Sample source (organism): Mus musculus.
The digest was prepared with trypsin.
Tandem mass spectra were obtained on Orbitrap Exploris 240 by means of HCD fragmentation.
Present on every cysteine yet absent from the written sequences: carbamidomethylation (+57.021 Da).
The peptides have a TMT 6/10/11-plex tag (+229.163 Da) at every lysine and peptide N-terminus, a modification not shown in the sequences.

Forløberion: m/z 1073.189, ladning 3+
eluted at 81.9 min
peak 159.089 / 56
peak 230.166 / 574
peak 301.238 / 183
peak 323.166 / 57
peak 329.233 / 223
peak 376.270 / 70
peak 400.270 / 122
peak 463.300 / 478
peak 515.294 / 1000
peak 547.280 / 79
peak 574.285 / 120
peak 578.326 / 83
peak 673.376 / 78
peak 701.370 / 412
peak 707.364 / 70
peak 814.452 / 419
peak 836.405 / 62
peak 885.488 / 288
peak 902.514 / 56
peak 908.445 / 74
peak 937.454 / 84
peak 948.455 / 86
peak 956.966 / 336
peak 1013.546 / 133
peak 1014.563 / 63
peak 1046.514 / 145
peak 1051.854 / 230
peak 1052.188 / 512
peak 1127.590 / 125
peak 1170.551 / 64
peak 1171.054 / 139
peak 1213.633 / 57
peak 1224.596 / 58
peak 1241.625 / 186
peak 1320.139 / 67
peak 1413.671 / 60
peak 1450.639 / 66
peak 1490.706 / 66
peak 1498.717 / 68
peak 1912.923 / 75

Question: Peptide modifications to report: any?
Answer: Yes. Present: oxidation on M13.

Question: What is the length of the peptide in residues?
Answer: Peptide length = 23 residues.

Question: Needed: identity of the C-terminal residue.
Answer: K (lysine).

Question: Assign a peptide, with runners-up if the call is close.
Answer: VADWLAQNNPPQM[Oxidation]VWERTEEDSK (99%)

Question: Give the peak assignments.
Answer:
* 159.089 = W immonium
* 230.166 = intact tag
* 301.238 = a(1)
* 323.166 = int PPQ
* 329.233 = b(1)
* 376.270 = y(1)
* 400.270 = b(2)
* 463.300 = y(2)
* 515.294 = b(3)
* 547.280 = y(7)^2+
* 578.326 = y(3)
* 673.376 = a(4)
* 701.370 = b(4)
* 707.364 = y(4)
* 814.452 = b(5)
* 836.405 = y(5)
* 885.488 = b(6)
* 937.454 = y(6)
* 1013.546 = b(7)
* 1051.854 = precursor-CH4SO^3+
* 1052.188 = precursor-CH4SO^3+ 13C
* 1127.590 = b(8)
* 1213.633 = a(9)
* 1224.596 = b(9)-NH3
* 1241.625 = b(9)
* 1490.706 = y(10)-NH3
* 1912.923 = y(14)-CH4SO

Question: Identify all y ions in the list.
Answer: y1, y2, y3, y4, y5, y6 and y7.

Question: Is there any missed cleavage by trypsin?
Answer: The chain stayed uncut after R17, which makes 1.

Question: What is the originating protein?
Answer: Centrosomal protein of 170 kDa (Cep170, Q6A065), residues 332 to 354.

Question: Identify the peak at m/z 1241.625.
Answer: Ion b(9) is the peak at m/z 1241.625: the first 9 residues (VADWLAQNN), charge 1+.